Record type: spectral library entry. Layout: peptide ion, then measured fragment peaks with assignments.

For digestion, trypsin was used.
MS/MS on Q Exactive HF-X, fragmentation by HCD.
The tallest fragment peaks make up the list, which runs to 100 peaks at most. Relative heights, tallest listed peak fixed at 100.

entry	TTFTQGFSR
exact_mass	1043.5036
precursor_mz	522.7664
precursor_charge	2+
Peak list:
101.073 | 7 imm. Q
102.057 | 24
104.054 | 6
110.073 | 20
112.077 | 8
120.083 | 74 imm. F
129.104 | 91
130.088 | 50
136.077 | 15
141.067 | 8
143.120 | 94
147.115 | 23
156.595 | 7
157.099 | 20
159.078 | 7
171.115 | 34
173.094 | 12
175.109 | 30 a2
175.121 | 39 y1
185.094 | 23 b2-H2O
197.167 | 8
199.183 | 10
201.090 | 20
201.126 | 11
203.105 | 34 b2
206.129 | 7
215.141 | 10
216.927 | 6
217.139 | 7
221.132 | 22
227.178 | 11
230.080 | 7
241.648 | 11
242.152 | 12
242.189 | 6
243.111 | 6
243.137 | 10
244.096 | 7
245.132 | 7
249.126 | 11
258.148 | 8
260.198 | 6
262.153 | 10 y2
286.143 | 17
295.153 | 7
297.165 | 24
300.929 | 14
311.175 | 9
312.183 | 40
329.185 | 7
332.165 | 16 b3-H2O
341.690 | 17
348.193 | 13
348.684 | 6
355.274 | 10
357.198 | 8
360.164 | 8
409.222 | 10 y3
411.253 | 31
412.713 | 12 y7-H2O++
417.566 | 6
437.222 | 12
461.274 | 7
466.247 | 46 y4
468.249 | 8
482.290 | 83
482.741 | 6
484.315 | 9
491.746 | 6
512.206 | 6
529.231 | 7
560.345 | 10
577.278 | 9 y5-NH3
581.338 | 6
593.324 | 10
594.308 | 47 y5
599.364 | 16
611.334 | 82
613.315 | 7
644.378 | 12
645.385 | 16
646.366 | 8
682.372 | 100
689.395 | 23
695.357 | 83 y6
713.387 | 6
752.401 | 6
753.391 | 14
758.454 | 10
770.413 | 49
795.457 | 9
824.413 | 10 y7-H2O
842.426 | 88 y7
852.472 | 9
855.486 | 10
872.491 | 11
873.497 | 57
883.501 | 25
954.529 | 9
1081.563 | 6
END
P(correct): 99%

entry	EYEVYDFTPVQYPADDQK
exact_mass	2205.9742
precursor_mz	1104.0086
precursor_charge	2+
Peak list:
102.057 | 11 a1
115.611 | 3
120.082 | 4 imm. F
122.722 | 5
128.949 | 3
129.105 | 3 y1-H2O
136.077 | 10 imm. Y
147.115 | 4 y1
175.122 | 3
183.116 | 4
201.126 | 3 int. EV-CO
229.121 | 10 int. EV
247.110 | 16
249.127 | 3 int. FT
257.166 | 3 y2-H2O
258.148 | 6 y2-NH3
263.143 | 2 int. VY
265.122 | 19 a2
275.106 | 26 b2-H2O
275.174 | 10 y2
279.101 | 5 int. YD
293.117 | 27 b2
300.924 | 5
325.191 | 11 int. PVQ
364.156 | 3 int. DFT
374.178 | 2 int. YEV-H2O
376.155 | 5
378.171 | 7 int. VYD
390.203 | 7 y3
392.189 | 9 int. YEV
394.167 | 3 a3
399.155 | 6 int. PADD
404.150 | 32 b3-H2O
422.161 | 52 b3
426.173 | 3 int. YDF
426.242 | 3 int. TPVQ
457.214 | 4
475.228 | 9
476.223 | 2
488.260 | 7 int. PVQY
489.194 | 3
493.239 | 5 a4
503.220 | 20 b4-H2O
505.231 | 7 y4
507.217 | 5 int. EVYD
509.210 | 5
521.231 | 17 b4
527.216 | 9 int. YDFT
540.206 | 3
555.225 | 3
568.132 | 13
576.269 | 4 y5
582.233 | 3
585.227 | 3
589.306 | 3
623.284 | 2
626.290 | 3
638.266 | 3
655.313 | 7 y6-H2O
656.294 | 7 y6-NH3
666.282 | 4 b5-H2O
670.289 | 2
673.324 | 100 y6
684.288 | 5
690.287 | 2
737.327 | 3
755.329 | 3
771.378 | 4
781.315 | 3 b6-H2O
783.322 | 4
785.313 | 3
799.320 | 5 b6
818.379 | 4 y7-H2O
836.389 | 36 y7
851.409 | 2
866.371 | 3
884.374 | 4
886.401 | 7
934.499 | 3
935.490 | 2
946.422 | 7
947.424 | 13 y8-NH3
948.410 | 6
964.446 | 9 y8
1014.482 | 3
1015.462 | 3
1029.434 | 6 b8-H2O
1040.528 | 72
1047.438 | 5 b8
1056.084 | 9
1063.525 | 4 y9
1086.531 | 3
1143.552 | 5 y10-NH3
1160.573 | 83 y10
1261.621 | 24 y11
1263.609 | 4
1408.694 | 12 y12
1506.714 | 2
1523.728 | 12 y13
1686.787 | 10 y14
END
P(correct): 99%

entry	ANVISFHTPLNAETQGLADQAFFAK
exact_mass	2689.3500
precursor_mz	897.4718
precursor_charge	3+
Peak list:
101.073 | 20 imm. Q
110.073 | 10 imm. H
120.082 | 22 imm. F
129.104 | 13 y1-H2O
130.088 | 11 y1-NH3
133.088 | 11
147.114 | 25 y1
169.063 | 11 b2-NH3
169.136 | 11
175.121 | 14
186.090 | 91 b2
197.131 | 12
199.183 | 18
200.142 | 22 y2-H2O
201.090 | 22
213.090 | 9
215.141 | 10
218.153 | 28 y2
227.178 | 9
228.137 | 17
230.116 | 22
242.153 | 14 int. GLA
257.163 | 9 a3
262.121 | 32
272.175 | 90
284.127 | 28
285.160 | 70 b3
287.138 | 14 int. TQG
300.918 | 11
302.138 | 38
315.135 | 15 int. NAE
365.223 | 43 y3
371.245 | 28
385.261 | 28
397.214 | 19
398.252 | 14
415.226 | 14
447.230 | 11
470.267 | 9
473.219 | 11 int. SFHT
512.295 | 30 y4
583.337 | 15 y5
586.303 | 9
589.313 | 13 b11-NH3++
597.825 | 10 b11++
598.323 | 11 y11++
612.394 | 10
633.344 | 20 b12++
658.330 | 10
675.354 | 18
711.390 | 23 y6
727.426 | 11
728.419 | 12
739.388 | 9 b14-H2O++
739.884 | 10 b14-NH3++
748.391 | 9 b14++
769.412 | 12 b7
784.413 | 12
797.399 | 10 y15-NH3++
824.027 | 9
826.416 | 54 y7
831.924 | 10 b16-H2O++
840.931 | 26 b16++
854.521 | 81
870.457 | 34 b8
879.455 | 10 y8-H2O
880.499 | 99
900.529 | 9
909.468 | 11
910.480 | 14
974.572 | 9
1007.031 | 18
1007.528 | 57
1010.541 | 26 y9
1030.575 | 16
1031.583 | 25
1032.588 | 26
1048.579 | 22
1049.568 | 13
1067.563 | 100 y10
1080.587 | 21 b10
1144.623 | 9
1145.625 | 21
1147.614 | 9
1168.083 | 12
1168.567 | 11
1171.606 | 10
1172.594 | 9
1178.599 | 17 y11-NH3
1194.636 | 18 b11
1195.630 | 25 y11
1245.668 | 15
1246.677 | 32
1247.679 | 41 b12-H2O
1265.679 | 16 b12
1296.671 | 27 y12
1377.702 | 15 b13-NH3
1378.721 | 29
1394.722 | 23 b13
1567.807 | 11
END
P(correct): 99%

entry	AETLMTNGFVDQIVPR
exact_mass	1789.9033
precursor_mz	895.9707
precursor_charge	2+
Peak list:
104.055 | 3 imm. M
114.505 | 2
120.082 | 2 imm. F
127.177 | 2
138.403 | 3
152.964 | 2
169.136 | 3 int. VP-CO
173.095 | 7 a2
175.121 | 11 y1
187.147 | 11 int. TL-CO
197.131 | 2 int. VP
200.142 | 3
201.090 | 25 b2
213.090 | 2 int. ET-H2O
215.142 | 13 int. TL
217.140 | 2 int. LM-CO
228.138 | 2
231.100 | 2 int. ET
233.098 | 3 int. MT
245.135 | 3 int. LM
255.148 | 3 y2-NH3
257.116 | 2
258.112 | 3
272.175 | 100 y2
284.128 | 32 b3-H2O
300.936 | 5
301.162 | 2
302.139 | 56 b3
312.159 | 2
326.175 | 4 int. ETL-H2O
328.172 | 2 int. TLM-H2O
330.169 | 2
332.133 | 2
340.154 | 3
343.202 | 2
344.186 | 2 int. ETL
346.185 | 5 int. TLM
354.170 | 2
369.219 | 10
371.199 | 3
371.245 | 39 y3
387.230 | 8 a4
397.213 | 28 b4-H2O
399.214 | 2
415.169 | 2
415.224 | 17 b4
417.221 | 2
417.599 | 2
429.221 | 2
433.179 | 3
435.230 | 3
452.255 | 2
453.242 | 5
470.268 | 8
480.250 | 2
484.330 | 7 y4
498.181 | 2
498.263 | 4
500.260 | 3
501.246 | 2
518.269 | 4 a5
528.256 | 7 b5-H2O
546.265 | 6 b5
595.365 | 2 y5-NH3
611.294 | 3
612.391 | 27 y5
629.304 | 7 b6-H2O
647.312 | 4 b6
679.860 | 4 y12-H2O++
680.353 | 3 y12-NH3++
727.421 | 25 y6
736.396 | 2 y13-H2O++
743.349 | 3 b7-H2O
800.375 | 2 b8-H2O
801.360 | 2 b8-NH3
818.379 | 3 b8
826.489 | 27 y7
842.537 | 2
876.480 | 2
878.447 | 3
887.458 | 2 p-NH3++
948.426 | 2 b9-NH3
973.560 | 17 y8
1030.581 | 46 y9
1048.577 | 4
1062.592 | 4
1127.605 | 5 y10-NH3
1144.627 | 45 y10
1227.652 | 3
1228.651 | 8 y11-NH3
1245.674 | 70 y11
1276.699 | 2
1358.695 | 4 y12-H2O
1359.699 | 9 y12-NH3
1376.716 | 37 y12
1378.703 | 3
1386.612 | 2
1489.808 | 4 y13
1490.791 | 3
1590.835 | 2
END
P(correct): 99%

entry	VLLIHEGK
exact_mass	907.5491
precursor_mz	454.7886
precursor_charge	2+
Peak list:
110.073 | 3 imm. H
111.093 | 3
114.093 | 2
120.083 | 2
129.104 | 12 y1-H2O
130.088 | 6 y1-NH3
136.077 | 23
141.104 | 3
143.119 | 2
147.115 | 15 y1
157.136 | 42
159.115 | 41
169.063 | 3
171.151 | 8
175.121 | 2
185.131 | 9
185.167 | 18 a2
186.090 | 9
187.110 | 23 y2-NH3
199.147 | 3
199.182 | 2
213.162 | 10 b2
215.141 | 3
223.110 | 7
240.137 | 2
243.137 | 2
244.168 | 3
251.106 | 4
258.148 | 6
260.200 | 13
266.117 | 5
267.113 | 3
276.157 | 6
279.101 | 2
284.128 | 3
285.161 | 2
295.143 | 2
297.123 | 2
300.160 | 2
302.103 | 9
315.169 | 2 y3-H2O
323.139 | 7
326.248 | 2 b3
331.238 | 12
333.181 | 2 y3
341.150 | 4
345.076 | 2
348.709 | 2 y6++
362.686 | 2
364.239 | 3
366.134 | 3
371.124 | 2
375.106 | 2
394.130 | 9
405.252 | 3 y7++
409.698 | 2
415.189 | 4
437.169 | 3
445.214 | 3
446.267 | 16
448.162 | 2
463.152 | 4
465.167 | 17
470.242 | 8 y4
481.162 | 4
493.286 | 2
523.269 | 4
524.193 | 3
524.279 | 4
529.315 | 2
530.318 | 2
534.189 | 12
550.254 | 4
552.201 | 16
561.295 | 19
577.203 | 3
578.258 | 3
583.327 | 6 y5
622.252 | 6
623.356 | 5
637.285 | 3
638.337 | 2
647.275 | 2
665.285 | 3
665.414 | 2
696.412 | 16 y6
708.377 | 3
709.379 | 9
722.413 | 5
723.309 | 31
724.359 | 58
725.310 | 4
733.292 | 4
793.378 | 6
794.465 | 2
809.498 | 3 y7
811.393 | 100
818.383 | 2
821.379 | 4
836.399 | 2
END
P(correct): 98%